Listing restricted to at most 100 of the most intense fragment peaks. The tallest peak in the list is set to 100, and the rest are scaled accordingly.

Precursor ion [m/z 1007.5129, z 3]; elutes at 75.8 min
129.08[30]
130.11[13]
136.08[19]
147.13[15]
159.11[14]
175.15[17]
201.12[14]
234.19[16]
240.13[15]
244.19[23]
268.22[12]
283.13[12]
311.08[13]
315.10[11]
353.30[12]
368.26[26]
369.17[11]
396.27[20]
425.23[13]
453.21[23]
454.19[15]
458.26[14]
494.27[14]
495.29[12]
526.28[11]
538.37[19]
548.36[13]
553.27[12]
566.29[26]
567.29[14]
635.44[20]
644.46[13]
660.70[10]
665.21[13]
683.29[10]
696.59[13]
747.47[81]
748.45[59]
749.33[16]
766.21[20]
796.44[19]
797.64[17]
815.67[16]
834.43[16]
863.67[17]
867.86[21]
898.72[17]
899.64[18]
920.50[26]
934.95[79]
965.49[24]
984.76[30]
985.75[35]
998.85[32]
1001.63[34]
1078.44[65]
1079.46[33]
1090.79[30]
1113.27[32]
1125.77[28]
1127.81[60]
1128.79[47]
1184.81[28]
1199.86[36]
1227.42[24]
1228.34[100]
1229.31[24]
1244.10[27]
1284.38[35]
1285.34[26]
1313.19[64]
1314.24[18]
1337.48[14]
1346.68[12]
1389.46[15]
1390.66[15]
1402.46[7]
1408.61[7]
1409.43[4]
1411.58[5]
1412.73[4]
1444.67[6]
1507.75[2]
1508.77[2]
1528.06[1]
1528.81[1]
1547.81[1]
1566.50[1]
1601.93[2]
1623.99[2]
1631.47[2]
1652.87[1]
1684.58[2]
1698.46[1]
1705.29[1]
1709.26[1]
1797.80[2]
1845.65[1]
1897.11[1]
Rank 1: AGGPLGLSIVGGSDHSSHPFGVQ[Deamidated]DPGVFISK
Match confidence: 0.60
Observed mass: 3019.517 Da
Identified fragments: y1 (147.13), y2 (234.19), y4 (494.27), y7 (747.47), y10 (1090.79), y13^2 (696.59), y14 (1528.81), y17^2 (920.50), y21^2 (1078.44), y22^2 (1127.81), y23^2 (1184.81), y24^2 (1228.34), y25^2 (1284.38), y26^2 (1313.19), b2 (129.08), b4 (283.13), b5 (396.27), b6 (453.21), b7 (566.29), b18^2 (815.67), b21^3 (644.46), b28^2 (1337.48), b7-18 (548.36), b8-18 (635.44), a5 (368.26), a6 (425.23), precursor-18^3 (1001.63)

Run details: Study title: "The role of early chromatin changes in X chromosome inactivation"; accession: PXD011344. Source organism: Mus musculus. Conditions of this sample: strain: TX1072 female embryonic stem cell line or derived clone; material: embryonic stem cell nuclear extract; extract: anti-FLAG immunoprecipitation, on-bead digest. Enzyme: trypsin. Acquired on Orbitrap Fusion with HCD. Low-resolution MS/MS; allow 0.5 m/z on fragment masses.